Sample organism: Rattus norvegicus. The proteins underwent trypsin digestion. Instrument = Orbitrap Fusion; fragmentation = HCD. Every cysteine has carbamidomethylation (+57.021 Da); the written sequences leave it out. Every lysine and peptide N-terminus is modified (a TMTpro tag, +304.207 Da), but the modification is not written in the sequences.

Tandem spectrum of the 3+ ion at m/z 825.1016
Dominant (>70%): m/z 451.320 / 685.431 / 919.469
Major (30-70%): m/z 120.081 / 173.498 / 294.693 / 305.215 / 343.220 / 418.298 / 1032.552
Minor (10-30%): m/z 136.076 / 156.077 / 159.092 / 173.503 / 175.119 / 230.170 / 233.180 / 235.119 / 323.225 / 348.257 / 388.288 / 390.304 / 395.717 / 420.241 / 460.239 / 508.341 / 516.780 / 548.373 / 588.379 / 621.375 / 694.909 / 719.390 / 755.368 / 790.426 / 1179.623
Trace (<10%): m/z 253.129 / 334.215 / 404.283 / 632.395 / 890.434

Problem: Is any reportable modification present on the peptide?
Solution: The answer is no.

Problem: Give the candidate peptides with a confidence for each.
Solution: IGEDAELFMSLYDPHK
Probability correct: 99%

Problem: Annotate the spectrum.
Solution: 120.08 imm F, 136.08 imm Y, 235.12 int. PH, 294.69 y2++, 305.22 cleaved tag, 343.22 y3++, 390.30 a1+, 418.30 b1+, 451.32 y1+, 588.38 y2+, 685.43 y3+, 719.39 b4+, 790.43 b5+, 919.47 b6+, 1032.55 b7+, 1179.62 b8+